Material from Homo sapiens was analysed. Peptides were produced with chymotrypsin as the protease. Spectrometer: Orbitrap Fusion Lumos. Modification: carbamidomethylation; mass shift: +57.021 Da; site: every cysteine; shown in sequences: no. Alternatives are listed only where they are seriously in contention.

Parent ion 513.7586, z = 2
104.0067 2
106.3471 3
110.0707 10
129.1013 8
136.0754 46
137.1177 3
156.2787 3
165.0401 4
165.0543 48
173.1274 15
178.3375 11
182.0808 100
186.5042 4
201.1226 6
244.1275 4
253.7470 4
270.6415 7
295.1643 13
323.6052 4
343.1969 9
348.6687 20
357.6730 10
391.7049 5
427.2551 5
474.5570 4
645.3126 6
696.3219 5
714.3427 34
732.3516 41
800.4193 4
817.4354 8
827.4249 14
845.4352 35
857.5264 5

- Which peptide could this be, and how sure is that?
  KDVSQSSIY
Confidence: 99%

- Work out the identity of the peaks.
  * 136.0754 = Imm-Y
* 173.1274 = internal SI-CO
* 182.0808 = y1
* 201.1226 = internal SI
* 244.1275 = b2
* 270.6415 = b5-H2O 2+
* 295.1643 = y2
* 343.1969 = b3
* 357.6730 = b7-H2O 2+
* 645.3126 = b6
* 714.3427 = b7-H2O
* 732.3516 = b7
* 817.4354 = a8
* 827.4249 = b8-H2O
* 845.4352 = b8

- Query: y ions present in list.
  y1 and y2.

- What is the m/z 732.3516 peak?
  At m/z 732.3516 the ion is b7, which denotes the first 7 residues (KDVSQSS), charge 1+.

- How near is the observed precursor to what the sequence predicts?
  -0.3 ppm, based on a calculated m/z of 513.7587.

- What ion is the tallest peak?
  m/z 182.0808 represents y1, namely the last residue (Y), charge 1+.